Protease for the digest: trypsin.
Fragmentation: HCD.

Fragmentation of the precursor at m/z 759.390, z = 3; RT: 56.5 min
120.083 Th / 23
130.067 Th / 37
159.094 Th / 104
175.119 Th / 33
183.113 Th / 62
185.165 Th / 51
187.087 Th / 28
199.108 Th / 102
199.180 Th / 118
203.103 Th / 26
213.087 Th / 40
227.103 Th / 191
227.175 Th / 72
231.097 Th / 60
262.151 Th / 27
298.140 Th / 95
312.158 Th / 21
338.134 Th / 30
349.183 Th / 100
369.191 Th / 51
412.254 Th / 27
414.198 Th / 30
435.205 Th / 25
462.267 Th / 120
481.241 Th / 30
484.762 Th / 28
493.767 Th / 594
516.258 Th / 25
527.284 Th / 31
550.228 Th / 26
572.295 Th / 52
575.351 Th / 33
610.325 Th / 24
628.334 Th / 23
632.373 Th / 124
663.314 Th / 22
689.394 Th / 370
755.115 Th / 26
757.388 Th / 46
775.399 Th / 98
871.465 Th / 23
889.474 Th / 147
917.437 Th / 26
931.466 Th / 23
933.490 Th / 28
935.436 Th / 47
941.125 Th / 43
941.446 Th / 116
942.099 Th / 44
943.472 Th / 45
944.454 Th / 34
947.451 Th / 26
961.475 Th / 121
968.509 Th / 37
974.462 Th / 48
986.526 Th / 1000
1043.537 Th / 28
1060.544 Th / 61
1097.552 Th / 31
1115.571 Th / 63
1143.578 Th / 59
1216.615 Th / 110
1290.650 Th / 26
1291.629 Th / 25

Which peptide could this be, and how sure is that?
LLGQDTFWVTEPEAGGLLSSR
Chance of being right: 0.99
Alternatives: nothing close

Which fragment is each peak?
| m/z | ion |
|---|---|
| 120.083 | immonium F |
| 159.094 | immonium W |
| 175.119 | y1 |
| 199.108 | EP-CO internal |
| 199.180 | a2 |
| 203.103 | TE-CO internal |
| 213.087 | TE-H2O internal |
| 227.103 | EP internal |
| 227.175 | b2 |
| 231.097 | TE internal |
| 262.151 | y2 |
| 298.140 | PEA internal |
| 349.183 | y3 |
| 412.254 | b4 |
| 414.198 | LGQD internal |
| 435.205 | TFW internal |
| 462.267 | y4 |
| 484.762 | y10-H2O(2+) |
| 493.767 | y10(2+) |
| 527.284 | b5 |
| 550.228 | DTFW internal |
| 575.351 | y5 |
| 610.325 | b6-H2O |
| 628.334 | b6 |
| 632.373 | y6 |
| 689.394 | y7 |
| 757.388 | b7-H2O |
| 775.399 | b7 |
| 871.465 | y9-H2O |
| 889.474 | y9 |
| 943.472 | b8-H2O |
| 944.454 | b8-NH3 |
| 961.475 | b8 |
| 968.509 | y10-H2O |
| 986.526 | y10 |
| 1060.544 | b9 |
| 1097.552 | y11-H2O |
| 1115.571 | y11 |
| 1143.578 | b10-H2O |
| 1216.615 | y12 |

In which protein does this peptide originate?
Rho guanine nucleotide exchange factor 25 (ARHGEF25, Q86VW2), residues 355 to 375.